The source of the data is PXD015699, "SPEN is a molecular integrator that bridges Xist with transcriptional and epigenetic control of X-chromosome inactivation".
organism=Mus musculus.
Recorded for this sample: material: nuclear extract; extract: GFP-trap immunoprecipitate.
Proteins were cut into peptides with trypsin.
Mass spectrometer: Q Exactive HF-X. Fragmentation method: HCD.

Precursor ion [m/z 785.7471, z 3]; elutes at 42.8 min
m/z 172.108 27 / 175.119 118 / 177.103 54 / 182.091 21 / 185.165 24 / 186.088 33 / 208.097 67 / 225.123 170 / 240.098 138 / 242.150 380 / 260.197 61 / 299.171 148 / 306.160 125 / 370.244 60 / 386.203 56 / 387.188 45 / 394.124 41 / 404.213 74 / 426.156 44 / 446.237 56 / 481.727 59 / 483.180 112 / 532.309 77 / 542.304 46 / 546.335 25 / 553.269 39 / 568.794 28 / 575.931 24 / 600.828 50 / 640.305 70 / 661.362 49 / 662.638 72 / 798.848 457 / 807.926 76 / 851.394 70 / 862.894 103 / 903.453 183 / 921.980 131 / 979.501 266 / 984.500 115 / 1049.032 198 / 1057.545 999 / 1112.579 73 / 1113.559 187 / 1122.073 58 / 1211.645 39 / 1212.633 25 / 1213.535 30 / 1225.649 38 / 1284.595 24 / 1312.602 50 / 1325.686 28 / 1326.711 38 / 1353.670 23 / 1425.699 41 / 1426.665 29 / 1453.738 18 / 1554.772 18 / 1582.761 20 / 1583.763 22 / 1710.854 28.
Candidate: LQGVDLDRTVQQVNQEKQEK (high, 99%)
Calculated monoisotopic mass: 2354.2190 Da | Share of listed intensity explained: 54% | Protein match: DNA repair protein RAD50 (Rad50, P70388) | Position in protein: 816-835 | Residues whose order the peaks leave open: L1-Q2, L6-D7, R8-Q11, Q12-V13, N14-E16, Q18-K20
Marked peaks: int(QG) at 186.088; b_2-NH3+ at 225.123; b_2+ at 242.150; b_3+ at 299.171; y_3-H2O+ at 386.203; y_3-NH3+ at 387.188; y_3+ at 404.213; y_4+ at 532.309; y_13++ at 807.926; y_7+ at 903.453; y_15++ at 921.980; y_16++ at 979.501; y_18-NH3++ at 1049.032; y_18++ at 1057.545; y_9-H2O+ at 1112.579; y_9-NH3+ at 1113.559; b_11+ at 1225.649